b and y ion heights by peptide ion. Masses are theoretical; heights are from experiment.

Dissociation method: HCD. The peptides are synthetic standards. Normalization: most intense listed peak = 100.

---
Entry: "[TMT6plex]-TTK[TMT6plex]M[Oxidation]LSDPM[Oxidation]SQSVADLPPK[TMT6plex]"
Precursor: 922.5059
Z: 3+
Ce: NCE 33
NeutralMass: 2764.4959
mz_values: [285.694,331.218,376.276,468.783,473.328,525.325,568.841,570.381,626.355,674.881,683.465,748.399,757.908,798.492,855.944,869.529,899.460,948.994,968.598,984.513,1042.026,1055.630,1098.568,1183.688,1251.702,1514.809]
intensity_values: [11,2,27,1,17,3,2,100,56,1,24,4,3,12,6,20,9,5,5,6,13,6,5,2,8,2]
assignment: ["y3++","b1","y1","b4++","y2","b5++","b6++","y3","b7++","b8++","y4","b9++","y12++","y5","b11++","y6","b12++","b13++","y7","b14++","b15++","y8","b16++","y9","b7","y12"]

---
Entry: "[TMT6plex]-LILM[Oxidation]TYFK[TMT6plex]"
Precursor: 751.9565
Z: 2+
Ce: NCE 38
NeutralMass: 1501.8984
mz_values: [343.254,376.276,456.338,523.344,569.422,686.407,716.458,787.455,817.505,934.491,980.569,1047.575,1160.659]
intensity_values: [100,37,70,26,36,29,3,18,2,2,1,2,1]
assignment: ["b1","y1","b2","y2","b3","y3","b4","y4","b5","y5","b6","y6","y7"]

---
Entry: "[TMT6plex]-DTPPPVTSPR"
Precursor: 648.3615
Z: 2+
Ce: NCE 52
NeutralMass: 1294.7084
mz_values: [175.119,272.172,280.164,328.690,345.197,359.204,377.216,446.245,460.251,543.298,559.320,640.350,656.373,737.403,753.425,850.478,951.526]
intensity_values: [27,17,8,2,75,10,17,100,9,6,2,3,10,2,9,9,3]
assignment: ["y1","y2","y5++","y6++","b1","y3","y7++","b2","y4","b3","y5","b4","y6","b5","y7","y8","y9"]

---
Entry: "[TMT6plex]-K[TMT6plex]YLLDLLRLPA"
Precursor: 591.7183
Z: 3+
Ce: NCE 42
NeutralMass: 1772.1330
mz_values: [187.108,294.218,300.192,375.749,432.291,456.293,488.833,546.347,569.377,587.428,602.889,659.431,682.461,797.488,910.572,1023.656,1091.687,1186.719]
intensity_values: [30,15,3,14,22,3,8,100,4,4,28,12,32,9,7,5,4,6]
assignment: ["y2","b1++","y3","b2++","b3++","y4","b4++","b5++","y5","b1","b6++","b7++","y6","y7","y8","y9","b5","y10"]

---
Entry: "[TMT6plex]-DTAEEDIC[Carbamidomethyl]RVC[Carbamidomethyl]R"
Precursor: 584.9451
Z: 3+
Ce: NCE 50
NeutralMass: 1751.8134
mz_values: [175.119,295.663,335.150,345.197,375.679,432.221,434.218,446.245,489.734,517.282,646.325,775.367,890.394]
intensity_values: [100,6,26,84,4,20,38,92,2,84,67,19,39]
assignment: ["y1","y4++","y2","b1","y5++","y6++","y3","b2","y7++","b3","b4","b5","b6"]

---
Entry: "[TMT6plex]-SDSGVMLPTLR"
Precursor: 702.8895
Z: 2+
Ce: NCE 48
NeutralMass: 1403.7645
mz_values: [175.119,288.203,317.202,389.251,432.229,486.303,519.261,576.283,599.388,675.351,730.428,806.392,886.518,919.476,973.550,1088.577]
intensity_values: [89,15,14,3,43,24,14,89,5,100,4,51,3,8,17,3]
assignment: ["y1","y2","b1","y3","b2","y4","b3","b4","y5","b5","y6","b6","y8","b7","y9","y10"]

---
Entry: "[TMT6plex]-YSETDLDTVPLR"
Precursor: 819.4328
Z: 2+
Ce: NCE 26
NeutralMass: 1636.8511
mz_values: [175.119,385.256,393.234,480.266,484.324,585.372,609.308,700.399,710.356,813.483,825.383,928.510,938.467,1029.557,1053.494,1154.542,1158.600,1245.632,1253.610]
intensity_values: [17,16,20,6,5,100,13,3,4,53,54,4,5,13,88,10,4,20,21]
assignment: ["y1","y3","b1","b2","y4","y5","b3","y6","b4","y7","b5","y8","b6","y9","b7","b8","y10","y11","b9"]

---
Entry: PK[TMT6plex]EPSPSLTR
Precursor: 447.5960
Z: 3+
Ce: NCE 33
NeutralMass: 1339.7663
mz_values: [175.119,228.163,276.167,287.171,292.684,330.687,341.210,379.214,384.726,389.251,455.318,476.283,573.336,584.361,622.364,660.367,757.420,768.445,886.463]
intensity_values: [12,9,5,40,36,3,21,14,13,6,37,19,100,45,17,29,45,6,3]
assignment: ["y1","b2++","y2","y5++","b3++","y6++","b4++","y7++","b5++","y3","b2","y4","y5","b3","y9++","y6","y7","b5","y8"]

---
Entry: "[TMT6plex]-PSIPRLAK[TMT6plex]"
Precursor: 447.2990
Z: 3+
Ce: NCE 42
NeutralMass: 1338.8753
mz_values: [327.223,358.753,376.276,390.750,407.279,414.255,447.313,463.821,482.811,507.337,527.339,560.397,624.392,780.493,813.551]
intensity_values: [3,1,56,18,15,97,100,5,3,9,56,43,3,1,7]
assignment: ["b1","y4++","y1","b5++","y5++","b2","y2","y6++","b7++","y7++","b3","y3","b4","b5","y5"]

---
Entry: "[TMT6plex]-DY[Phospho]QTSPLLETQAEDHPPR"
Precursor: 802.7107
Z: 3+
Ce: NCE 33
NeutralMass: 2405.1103
mz_values: [175.119,253.645,272.172,311.159,345.197,369.224,375.680,411.199,475.228,506.283,525.752,588.227,590.273,621.310,646.815,716.285,750.353,751.884,795.400,817.333,821.390,904.365,949.449,1019.454,1050.496,1114.502,1116.507,1179.539,1227.586,1292.623,1356.629,1405.707,1502.760,1900.841]
intensity_values: [15,11,14,4,5,100,1,6,4,71,18,5,9,8,14,12,18,23,3,15,39,53,19,12,35,36,6,30,14,16,8,3,6,2]
assignment: ["y1","y4++","y2","y5++","b1","y3","y6++","y7++","y8++","y4","y9++","b2","y10++","y5","y11++","b3","y6","y13++","y14++","b4","y7","b5","y8","b15++","y9","b7","b17++","y10","b8","y11","b9","y12","y13","b14"]

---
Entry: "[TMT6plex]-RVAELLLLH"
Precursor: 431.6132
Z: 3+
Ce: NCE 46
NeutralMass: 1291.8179
mz_values: [156.077,193.639,243.174,269.161,278.692,343.213,386.271,399.755,456.297,485.340,556.377,685.419,798.503,911.588]
intensity_values: [100,5,2,5,6,85,16,16,4,2,8,72,24,5]
assignment: ["y1","b1++","b2++","y2","b3++","b4++","b1","b5++","b6++","b2","b3","b4","b5","b6"]

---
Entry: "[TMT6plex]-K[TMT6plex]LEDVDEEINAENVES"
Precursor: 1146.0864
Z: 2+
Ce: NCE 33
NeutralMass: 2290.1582
mz_values: [235.092,334.161,448.204,587.428,700.512,708.885,765.427,822.448,829.555,857.967,922.488,944.582,979.510,1029.044,1043.650,1093.565,1158.677,1287.720,1416.762,1529.846,1643.889,1714.926]
intensity_values: [5,2,2,14,6,100,54,71,8,46,39,25,30,8,6,4,17,7,18,7,4,2]
assignment: ["y2","y3","y4","b1","b2","b8++","b9++","b10++","b3","b11++","b12++","b4","b13++","b14++","b5","b15++","b6","b7","b8","b9","b10","b11"]